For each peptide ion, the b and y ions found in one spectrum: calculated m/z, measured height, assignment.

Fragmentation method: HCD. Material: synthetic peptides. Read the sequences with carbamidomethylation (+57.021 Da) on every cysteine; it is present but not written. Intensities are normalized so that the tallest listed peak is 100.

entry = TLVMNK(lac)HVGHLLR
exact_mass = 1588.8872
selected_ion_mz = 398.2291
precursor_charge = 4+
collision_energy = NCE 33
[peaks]
[175.119,54] (y1)
[215.139,19] (b2)
[269.677,6] (y4(2+))
[288.203,23] (y2)
[298.187,5] (y5(2+))
[347.722,2] (y6(2+))
[401.287,17] (y3)
[416.251,34] (y7(2+))
[426.236,6] (y10(3+))
[516.309,20] (y8(2+))
[538.346,14] (y4)
[573.331,21] (y9(2+))
[595.367,100] (y5)
[638.851,33] (y10(2+))
[694.436,68] (y6)
[831.495,62] (y7)
[1031.611,11] (y8)
[1145.654,5] (y9)

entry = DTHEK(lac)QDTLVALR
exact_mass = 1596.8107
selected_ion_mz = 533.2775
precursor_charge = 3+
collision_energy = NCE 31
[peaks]
[175.119,31] (y1)
[217.082,7] (b2)
[229.658,1] (y4(2+))
[286.200,1] (y5(2+))
[288.203,12] (y2)
[336.724,1] (y6(2+))
[342.153,2] (b5(2+))
[354.141,2] (b3)
[359.240,53] (y3)
[406.183,9] (b6(2+))
[458.267,1] (y8(2+))
[458.309,100] (y4)
[463.696,7] (b7(2+))
[483.183,16] (b4)
[514.220,12] (b8(2+))
[570.762,2] (b9(2+))
[571.393,44] (y5)
[672.440,14] (y6)
[683.299,14] (b5)
[691.375,1] (y11(2+))
[787.467,17] (y7)
[811.358,15] (b6)
[915.526,2] (y8)
[926.385,8] (b7)
[1027.433,11] (b8)
[1140.517,2] (b9)

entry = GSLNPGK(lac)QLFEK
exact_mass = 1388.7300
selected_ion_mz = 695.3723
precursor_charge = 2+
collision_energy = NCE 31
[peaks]
[145.061,6] (b2)
[147.113,18] (y1)
[258.145,22] (b3)
[276.155,12] (y2)
[372.188,12] (b4)
[423.224,16] (y3)
[427.722,1] (b8(2+))
[432.745,1] (y6(2+))
[461.256,1] (y7(2+))
[469.241,2] (b5)
[484.264,3] (b9(2+))
[509.782,61] (y8(2+))
[526.262,3] (b6)
[536.308,12] (y4)
[557.798,1] (b10(2+))
[566.803,9] (y9(2+))
[622.320,1] (b11(2+))
[664.366,12] (y5)
[726.378,3] (b7)
[854.437,2] (b8)
[864.483,6] (y6)
[921.504,17] (y7)
[967.521,1] (b9)
[1018.557,100] (y8)
[1114.589,2] (b10)
[1132.600,13] (y9)

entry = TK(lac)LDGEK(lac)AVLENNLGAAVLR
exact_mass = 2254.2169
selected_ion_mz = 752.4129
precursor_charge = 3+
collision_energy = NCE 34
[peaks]
[175.119,49] (y1)
[288.203,24] (y2)
[302.171,41] (b2)
[387.271,6] (y3)
[415.255,21] (b3)
[458.309,20] (y4)
[458.735,27] (b7(2+))
[494.253,12] (b8(2+))
[529.346,10] (y5)
[530.282,8] (b4)
[586.367,100] (y6)
[587.304,6] (b5)
[699.451,27] (y7)
[716.346,14] (b6)
[770.446,10] (y14(2+))
[813.494,20] (y8)
[916.462,13] (b7)
[927.537,50] (y9)
[987.499,22] (b8)
[1056.580,54] (y10)
[1086.568,14] (b9)
[1169.664,45] (y11)
[1339.769,7] (y13)

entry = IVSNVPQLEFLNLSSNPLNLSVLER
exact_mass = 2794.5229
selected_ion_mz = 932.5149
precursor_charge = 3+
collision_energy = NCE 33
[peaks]
[175.119,16] (y1)
[213.160,23] (b2)
[300.192,5] (b3)
[304.162,7] (y2)
[414.235,23] (b4)
[417.246,14] (y3)
[513.303,30] (b5)
[516.314,8] (y4)
[520.809,10] (y9(2+))
[577.830,1] (y10(2+))
[603.346,29] (y5)
[610.356,1] (b6)
[716.430,17] (y6)
[738.414,3] (b7)
[830.473,34] (y7)
[851.499,4] (b8)
[943.557,12] (y8)
[980.541,9] (b9)
[1040.610,100] (y9)
[1127.609,6] (b10)
[1142.121,2] (y20(2+))
[1154.653,21] (y10)
[1240.694,3] (b11)
[1241.685,29] (y11)
[1328.717,40] (y12)
[1354.737,2] (b12)
[1441.801,8] (y13)
[1555.844,12] (y14)
[1668.928,2] (y15)
[1815.996,2] (y16)

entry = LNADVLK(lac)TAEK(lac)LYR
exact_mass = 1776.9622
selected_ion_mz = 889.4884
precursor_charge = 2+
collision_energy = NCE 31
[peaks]
[175.119,11] (y1)
[228.134,72] (b2)
[299.171,45] (b3)
[338.182,11] (y2)
[414.198,42] (b4)
[451.266,40] (y3)
[513.267,29] (b5)
[576.817,25] (y8(2+))
[626.351,2] (b6)
[851.462,42] (y6)
[952.510,100] (y7)
[1152.626,66] (y8)
[1265.710,73] (y9)
[1364.778,18] (y10)
[1479.805,4] (y11)
[1550.842,18] (y12)

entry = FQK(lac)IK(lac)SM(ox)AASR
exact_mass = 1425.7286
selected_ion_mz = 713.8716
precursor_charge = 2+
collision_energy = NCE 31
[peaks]
[175.119,100] (y1)
[262.151,19] (y2)
[276.134,38] (y5(2+))
[276.134,38] (b2)
[333.188,6] (y3)
[404.225,11] (y4)
[476.250,70] (y8(2+))
[476.250,70] (b3)
[551.261,10] (y5)
[576.308,14] (y9(2+))
[589.334,11] (b4)
[638.293,28] (y6)
[838.409,57] (y7)
[951.493,34] (y8)
[1151.609,33] (y9)

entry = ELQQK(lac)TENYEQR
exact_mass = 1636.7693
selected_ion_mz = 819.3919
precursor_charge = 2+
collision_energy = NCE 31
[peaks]
[175.119,40] (y1)
[243.134,9] (b2)
[303.178,38] (y2)
[371.193,21] (b3)
[432.220,27] (y3)
[470.212,1] (y7(2+))
[499.251,8] (b4)
[522.254,3] (b8(2+))
[570.270,2] (y8(2+))
[595.283,23] (y4)
[634.299,3] (y9(2+))
[668.307,1] (b10(2+))
[698.329,2] (y10(2+))
[699.367,5] (b5)
[709.326,32] (y5)
[754.871,2] (y11(2+))
[838.369,38] (y6)
[929.457,1] (b7)
[939.417,100] (y7)
[1043.500,1] (b8)
[1139.533,46] (y8)
[1206.564,2] (b9)
[1267.591,32] (y9)
[1395.650,4] (y10)
[1508.734,1] (y11)

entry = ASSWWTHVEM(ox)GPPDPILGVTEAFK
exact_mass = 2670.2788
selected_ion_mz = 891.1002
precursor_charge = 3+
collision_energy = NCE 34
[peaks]
[147.113,13] (y1)
[294.181,20] (y2)
[365.218,25] (y3)
[494.261,11] (y4)
[537.813,14] (y10(2+))
[595.309,28] (y5)
[692.380,38] (y13(2+))
[694.377,12] (y6)
[751.398,60] (y7)
[864.483,66] (y8)
[977.567,12] (y9)
[1074.619,100] (y10)
[1189.646,16] (y11)
[1286.699,53] (y12)